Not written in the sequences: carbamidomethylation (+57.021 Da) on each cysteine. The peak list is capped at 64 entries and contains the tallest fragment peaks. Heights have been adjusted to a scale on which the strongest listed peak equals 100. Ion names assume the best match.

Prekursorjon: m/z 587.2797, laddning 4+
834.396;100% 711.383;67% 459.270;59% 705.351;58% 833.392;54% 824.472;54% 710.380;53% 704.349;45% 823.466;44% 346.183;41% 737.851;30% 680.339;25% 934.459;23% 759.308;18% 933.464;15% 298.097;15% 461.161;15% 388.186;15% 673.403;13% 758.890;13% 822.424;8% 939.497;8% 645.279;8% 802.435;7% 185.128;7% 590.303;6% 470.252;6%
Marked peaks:
| m/z | ion |
|---|---|
| 298.097 | b(2) |
| 461.161 | b(3) |
| 470.252 | y(8) 2+ |
| 645.279 | b(5) |
| 673.403 | y(6) |
| 680.339 | y(12) 2+ |
| 737.851 | y(13) 2+ |
| 802.435 | y(7) |
| 934.459 | y(17)-H2O 2+ |
| 939.497 | y(8) |
Putative peptide: CHYLANIDGSEFHELSANLR (90%)
Mods: only the fixed ones; Elemental formula: C101H152N30O33S; Precursor mass error: +1.6 ppm; Share of listed intensity explained: 19%; Bonds covered: 8 of 19; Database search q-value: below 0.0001; Measured neutral mass: 2345.090 Da; Stretches of unproven order: C1-H2, L4-A5, N6-I7, G9-F12, L15-R20

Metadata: Species sampled: Pseudomonas putida KT2440. Experimental condition: strain: PaW85 (KT2440 isogenic); material: whole cells; genotype: rluA deletion; medium: M9 glucose + casamino acids; time: mid-log phase. Cleaved with trypsin. Instrument for these spectra: LTQ Orbitrap XL.